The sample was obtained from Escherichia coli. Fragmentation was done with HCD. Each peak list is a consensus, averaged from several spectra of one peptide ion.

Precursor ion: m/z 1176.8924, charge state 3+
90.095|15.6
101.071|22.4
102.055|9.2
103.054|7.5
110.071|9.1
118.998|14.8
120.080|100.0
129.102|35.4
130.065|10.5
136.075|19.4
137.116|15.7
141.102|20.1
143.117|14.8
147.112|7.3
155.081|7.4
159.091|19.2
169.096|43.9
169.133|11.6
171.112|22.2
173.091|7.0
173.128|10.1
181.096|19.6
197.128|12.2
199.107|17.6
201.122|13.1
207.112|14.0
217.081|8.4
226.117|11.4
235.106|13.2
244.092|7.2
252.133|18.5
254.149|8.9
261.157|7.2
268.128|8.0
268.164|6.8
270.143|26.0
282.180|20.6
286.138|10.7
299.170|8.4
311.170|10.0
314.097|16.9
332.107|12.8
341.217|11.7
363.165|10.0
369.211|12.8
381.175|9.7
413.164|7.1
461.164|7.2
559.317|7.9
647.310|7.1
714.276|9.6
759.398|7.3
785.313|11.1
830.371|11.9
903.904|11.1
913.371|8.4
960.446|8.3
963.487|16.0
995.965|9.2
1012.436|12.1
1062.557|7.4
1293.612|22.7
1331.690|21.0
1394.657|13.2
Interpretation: KPVN(deam)SWTCEDFLAVDESFQPTAVGFAEALNNK
Confidence: 60%
Not ruled out: n/a
Fragment ions:
120.080 → F immonium
129.102 → y1-H2O
270.143 → internal PTA
101.071 → Q immonium
1331.690 → y13
159.091 → W immonium
252.133 → internal PTA-H2O
314.097 → internal DES-H2O
963.487 → y9
332.107 → internal DES
369.211 → internal PTAV
286.138 → internal AVD
363.165 → internal SFQ
102.055 → E immonium
299.170 → internal ALN
960.446 → y18-H2O²⁺
559.317 → y5
1062.557 → y10
147.112 → y1
759.398 → y7
261.157 → y2